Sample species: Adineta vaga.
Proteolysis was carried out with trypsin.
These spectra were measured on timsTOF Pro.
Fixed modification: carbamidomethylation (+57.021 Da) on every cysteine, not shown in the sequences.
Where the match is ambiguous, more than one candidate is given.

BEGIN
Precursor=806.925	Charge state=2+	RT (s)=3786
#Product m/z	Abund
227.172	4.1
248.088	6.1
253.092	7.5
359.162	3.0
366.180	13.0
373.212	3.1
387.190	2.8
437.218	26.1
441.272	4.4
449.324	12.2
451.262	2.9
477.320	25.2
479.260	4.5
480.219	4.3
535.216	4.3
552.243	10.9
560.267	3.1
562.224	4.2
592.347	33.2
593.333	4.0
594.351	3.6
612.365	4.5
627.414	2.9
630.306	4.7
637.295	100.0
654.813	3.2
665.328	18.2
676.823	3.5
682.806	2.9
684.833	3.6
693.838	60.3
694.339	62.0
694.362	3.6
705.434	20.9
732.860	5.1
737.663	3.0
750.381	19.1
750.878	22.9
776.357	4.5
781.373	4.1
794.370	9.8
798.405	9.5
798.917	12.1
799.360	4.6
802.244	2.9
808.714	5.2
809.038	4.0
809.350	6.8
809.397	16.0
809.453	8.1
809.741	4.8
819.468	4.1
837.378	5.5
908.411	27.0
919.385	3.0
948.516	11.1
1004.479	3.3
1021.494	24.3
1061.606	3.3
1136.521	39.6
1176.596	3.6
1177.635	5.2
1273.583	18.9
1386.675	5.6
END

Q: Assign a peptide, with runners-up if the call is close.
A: ILLHDINEVDFER (almost certain, 99%)

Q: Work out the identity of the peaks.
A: 227.172 is b2 | 253.092 is int HD | 366.180 is int LHD | 449.324 is a4 | 477.320 is b4 | 479.260 is int LLHD | 480.219 is int HDIN | 592.347 is b5 | 637.295 is y10²⁺ | 665.328 is y5 | 684.833 is y11-H2O²⁺ | 693.838 is y11²⁺ | 694.339 is y11²⁺ M+1 | 705.434 is b6 | 750.381 is y12²⁺ | 750.878 is y12²⁺ M+1 | 776.357 is y6-H2O | 794.370 is y6 | 798.405 is precursor-NH3²⁺ | 819.468 is b7 | 908.411 is y7 | 948.516 is b8 | 1004.479 is y8-NH3 | 1021.494 is y8 | 1136.521 is y9 | 1273.583 is y10 | 1386.675 is y11

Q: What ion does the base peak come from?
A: The ion y10²⁺ accounts for m/z 637.295: the last 10 residues (HDINEVDFER), charge 2+.

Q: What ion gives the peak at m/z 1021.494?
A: m/z 1021.494 is y8: the last 8 residues (INEVDFER), charge 1+.

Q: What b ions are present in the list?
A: b2, b4, b5, b6, b7 and b8.